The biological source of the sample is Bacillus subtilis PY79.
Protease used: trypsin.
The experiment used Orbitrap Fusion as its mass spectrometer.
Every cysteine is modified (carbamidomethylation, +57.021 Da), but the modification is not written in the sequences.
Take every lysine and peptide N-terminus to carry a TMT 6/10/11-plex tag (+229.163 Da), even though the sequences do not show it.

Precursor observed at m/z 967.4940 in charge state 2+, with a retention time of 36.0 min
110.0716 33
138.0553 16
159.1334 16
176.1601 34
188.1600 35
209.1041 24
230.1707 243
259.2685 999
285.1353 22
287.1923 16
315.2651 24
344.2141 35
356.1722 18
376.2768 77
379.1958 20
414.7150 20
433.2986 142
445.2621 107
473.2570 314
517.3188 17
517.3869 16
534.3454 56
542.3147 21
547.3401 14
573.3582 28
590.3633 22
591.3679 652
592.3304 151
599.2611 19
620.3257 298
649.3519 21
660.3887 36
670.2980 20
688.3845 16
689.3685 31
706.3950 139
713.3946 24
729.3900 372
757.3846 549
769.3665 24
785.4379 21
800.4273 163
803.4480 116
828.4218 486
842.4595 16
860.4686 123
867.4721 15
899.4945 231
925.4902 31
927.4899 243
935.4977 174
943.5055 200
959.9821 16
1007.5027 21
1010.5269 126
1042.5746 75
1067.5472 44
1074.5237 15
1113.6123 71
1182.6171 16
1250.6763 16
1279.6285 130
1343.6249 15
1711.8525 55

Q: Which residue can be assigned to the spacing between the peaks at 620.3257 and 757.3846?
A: The spacing of 137.0589 matches histidine (H), whose residue mass is 137.0589.

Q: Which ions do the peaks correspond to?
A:
591.3679 y4
757.3846 b5
828.4218 b6
729.3900 a5
473.2570 b3
620.3257 b4
927.4899 b7
230.1707 intact tag
899.4945 a7
943.5055 y8-CH4SO
935.4977 precursor-CH4SO++
800.4273 a6
592.3304 a4
433.2986 y2
706.3950 y5
1279.6285 b11-CH4SO
1010.5269 b8-CH4SO
860.4686 y7
803.4480 y6
445.2621 a3
376.2768 y1
1042.5746 y9-CH4SO
1113.6123 y10-CH4SO
534.3454 y3
1067.5472 b9-CH4SO
344.2141 b2
110.0716 imm. H
689.3685 y5-NH3
573.3582 y4-H2O
209.1041 internal HA
285.1353 internal FH
1007.5027 y8
785.4379 y6-H2O
356.1722 internal FHA
517.3188 y3-NH3
688.3845 y5-H2O
1250.6763 y11-CH4SO
842.4595 y7-H2O
287.1923 b1
1074.5237 b8
1343.6249 b11

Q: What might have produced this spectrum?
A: {"GGEFHAVM[Oxidation]GPN[Deamidated]GTGK": 0.99}

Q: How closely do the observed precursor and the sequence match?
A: The computed m/z is 967.4957; the error is therefore -1.8 ppm.

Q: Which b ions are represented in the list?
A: b1, b2, b3, b4, b5, b6, b7, b8 and b11.